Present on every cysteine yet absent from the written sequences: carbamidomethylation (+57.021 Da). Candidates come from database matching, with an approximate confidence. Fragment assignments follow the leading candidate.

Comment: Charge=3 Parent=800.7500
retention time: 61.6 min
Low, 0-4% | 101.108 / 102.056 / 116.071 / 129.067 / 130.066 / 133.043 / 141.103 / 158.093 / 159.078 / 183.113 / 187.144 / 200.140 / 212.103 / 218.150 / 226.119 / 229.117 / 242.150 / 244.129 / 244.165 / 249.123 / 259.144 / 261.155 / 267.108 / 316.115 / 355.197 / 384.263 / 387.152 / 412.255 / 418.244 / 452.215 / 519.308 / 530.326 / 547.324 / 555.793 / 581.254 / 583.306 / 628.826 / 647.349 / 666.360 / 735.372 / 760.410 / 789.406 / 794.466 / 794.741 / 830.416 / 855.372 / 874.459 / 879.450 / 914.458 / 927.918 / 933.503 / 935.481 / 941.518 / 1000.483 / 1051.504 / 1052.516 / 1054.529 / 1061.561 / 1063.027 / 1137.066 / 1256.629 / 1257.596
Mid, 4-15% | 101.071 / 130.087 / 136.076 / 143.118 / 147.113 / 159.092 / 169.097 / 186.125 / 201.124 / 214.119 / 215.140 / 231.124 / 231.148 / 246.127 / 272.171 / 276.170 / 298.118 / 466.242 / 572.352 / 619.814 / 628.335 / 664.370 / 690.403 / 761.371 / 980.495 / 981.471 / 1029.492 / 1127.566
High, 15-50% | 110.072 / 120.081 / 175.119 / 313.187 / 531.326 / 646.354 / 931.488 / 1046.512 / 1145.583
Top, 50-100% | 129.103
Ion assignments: {"y1": 175.119, "y3": 418.244, "y4": 531.326, "y5": 646.354, "y6": 761.371, "y7": 874.459, "y8": 931.488, "y8²⁺": 466.242, "y9": 1046.512, "y10": 1145.583, "y18²⁺": 1063.027, "b2": 276.170, "b5": 547.324, "b8": 941.518, "b10²⁺": 628.335, "b12²⁺": 735.372, "y1-NH3": 158.093, "y8-NH3": 914.458, "y9-NH3": 1029.492, "y10-H2O": 1127.566, "y11-NH3": 1256.629, "y18-NH3²⁺": 1054.529, "b2-NH3": 259.144, "b7-H2O": 794.466, "b9-NH3²⁺": 555.793, "b10-NH3²⁺": 619.814, "a1": 101.108, "parent-H2O³⁺": 794.741, "internal TG": 159.078, "internal LD-CO": 201.124, "internal LD": 229.117, "internal KD": 244.129, "internal FT": 249.123, "internal HE": 267.108, "immonium Q": 101.071, "immonium E": 102.056, "immonium H": 110.072, "immonium F": 120.081, "immonium W": 159.092}
Leading candidate: KFTGIKHEWQVN[Deamidated]GLDDIKDR, probability 0.99
PTMs: deamidation on N12; Calculated monoisotopic mass: 2399.2234 Da; Error: +2.0 ppm; Bond coverage: 12 of 19; From protein: Cofilin-2 (CFL2, Q9Y281); Precursor neutral mass: 2399.228 Da; Residues the ladder does not order: K1-F2, T3-I5, K6-E8, W9-Q10, K18-D19

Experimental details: Organism: Homo sapiens. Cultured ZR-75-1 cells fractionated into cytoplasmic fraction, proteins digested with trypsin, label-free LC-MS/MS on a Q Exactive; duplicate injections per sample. The sample: strain: ZR-75-1; material: cultured breast cancer cells; health: breast carcinoma cell line; method: label-free LC-MS/MS, Q Exactive. The sample was digested using trypsin. For these spectra the fragmentation method was HCD.